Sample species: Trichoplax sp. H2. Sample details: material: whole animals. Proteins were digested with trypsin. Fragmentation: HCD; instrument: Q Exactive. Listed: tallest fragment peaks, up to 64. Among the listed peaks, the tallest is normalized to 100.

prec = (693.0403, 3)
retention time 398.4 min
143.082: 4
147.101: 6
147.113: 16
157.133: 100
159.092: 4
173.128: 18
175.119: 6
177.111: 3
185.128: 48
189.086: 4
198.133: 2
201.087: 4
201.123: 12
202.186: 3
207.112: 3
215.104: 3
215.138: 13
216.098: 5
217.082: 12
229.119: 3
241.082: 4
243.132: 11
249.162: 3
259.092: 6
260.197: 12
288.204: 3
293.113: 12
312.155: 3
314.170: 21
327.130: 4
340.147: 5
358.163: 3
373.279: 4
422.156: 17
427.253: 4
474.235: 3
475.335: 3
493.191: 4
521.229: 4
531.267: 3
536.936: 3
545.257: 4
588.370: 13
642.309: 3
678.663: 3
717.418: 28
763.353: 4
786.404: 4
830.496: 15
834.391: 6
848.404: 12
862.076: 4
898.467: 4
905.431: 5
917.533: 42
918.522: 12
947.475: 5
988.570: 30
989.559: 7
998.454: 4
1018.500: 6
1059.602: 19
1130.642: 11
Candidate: AIEIYEEVAAASLENTLLK
Match probability: 0.99
Molecular formula: C93H153N21O32
Bond coverage: 14 of 18
From protein: Alpha-soluble NSF attachment protein (TRIADDRAFT_32131, B3SAL0)
Location: 182-200
Precursor neutral mass: 2076.099 Da
Residues the ladder does not order: A1-I2, Y5-E7, N15-T16
Peaks accounted for:
143.082  int AA
147.113  y1+
157.133  a2+
173.128  int SL-CO
185.128  b2+
201.123  int SL
215.138  int TL
216.098  int NT
229.119  int EV
241.082  int EE-H2O
243.132  int IE
259.092  int EE
260.197  y2+
293.113  int YE
314.170  b3+
340.147  int EEV-H2O
358.163  int EEV
373.279  y3+
422.156  int YEE
427.253  b4+
588.370  y5+
717.418  y6+
830.496  y7+
848.404  b7+
917.533  y8+
947.475  b8+
988.570  y9+
1018.500  b9+
1059.602  y10+
1130.642  y11+